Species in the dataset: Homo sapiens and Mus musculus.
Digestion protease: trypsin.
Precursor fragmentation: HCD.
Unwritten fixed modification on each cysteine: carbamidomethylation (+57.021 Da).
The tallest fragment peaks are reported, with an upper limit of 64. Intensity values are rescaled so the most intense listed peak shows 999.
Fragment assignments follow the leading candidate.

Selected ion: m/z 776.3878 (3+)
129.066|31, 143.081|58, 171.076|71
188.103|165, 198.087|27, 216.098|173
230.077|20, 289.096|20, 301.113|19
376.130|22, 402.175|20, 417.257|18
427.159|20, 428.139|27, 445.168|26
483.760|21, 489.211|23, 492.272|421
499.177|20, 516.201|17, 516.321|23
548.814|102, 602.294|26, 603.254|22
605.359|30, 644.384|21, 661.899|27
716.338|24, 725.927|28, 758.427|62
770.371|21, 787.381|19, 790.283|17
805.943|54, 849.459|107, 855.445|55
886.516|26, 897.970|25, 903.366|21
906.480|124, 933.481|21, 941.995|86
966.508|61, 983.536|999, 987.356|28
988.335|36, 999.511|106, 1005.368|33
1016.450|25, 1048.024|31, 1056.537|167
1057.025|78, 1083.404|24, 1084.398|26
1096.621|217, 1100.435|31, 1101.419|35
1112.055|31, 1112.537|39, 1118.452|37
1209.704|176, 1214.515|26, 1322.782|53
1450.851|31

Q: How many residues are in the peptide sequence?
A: 20 amino acid residues.

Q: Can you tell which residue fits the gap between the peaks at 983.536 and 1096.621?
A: A gap of 113.085 fits leucine or isoleucine (L/I), residue mass 113.084.

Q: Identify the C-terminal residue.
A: The residue is lysine (K).

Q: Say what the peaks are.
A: y3 +NRK 417.257 | y4 +V 516.321 | y5 +Q 644.384 | y6 +N 758.427 | y8 +PQ 983.536 | y8^2 492.272 | y9 +I 1096.621 | y9^2 548.814 | y10 +I 1209.704 | y10^2 605.359 | y11 +I 1322.782 | y11^2 661.899 | y12 +Q 1450.851 | y12^2 725.927 | y13^2 +C 805.943 | y14^2 +S 849.459 | y15^2 +N 906.480 | y16^2 +A 941.995 | y17^2 +D 999.511 | y18^2 +N 1056.537 | b2 +NT 216.098 | b4 +ND 445.168 | b5 +A 516.201 | b9 1005.368 | b10 +I 1118.452 | y8-NH3 966.508 | y8-NH3^2 483.760 | y15-NH3^2 897.970 | y16-NH3^2 933.481 | y18-NH3^2 1048.024 | b2-H2O 198.087 | b4-H2O 427.159 | b4-NH3 428.139 | b5-NH3 499.177 | b9-H2O 987.356 | b9-NH3 988.335 | b10-H2O 1100.435 | b10-NH3 1101.419 | b11-NH3 1214.515 | a2 188.103 | int ND 230.077 | int CQ 289.096 | int NDA 301.113 | int SCQ 376.130 | int SCQI 489.211

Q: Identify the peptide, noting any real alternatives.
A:
1. NTNDANSCQIIIPQNQVNRK (99%)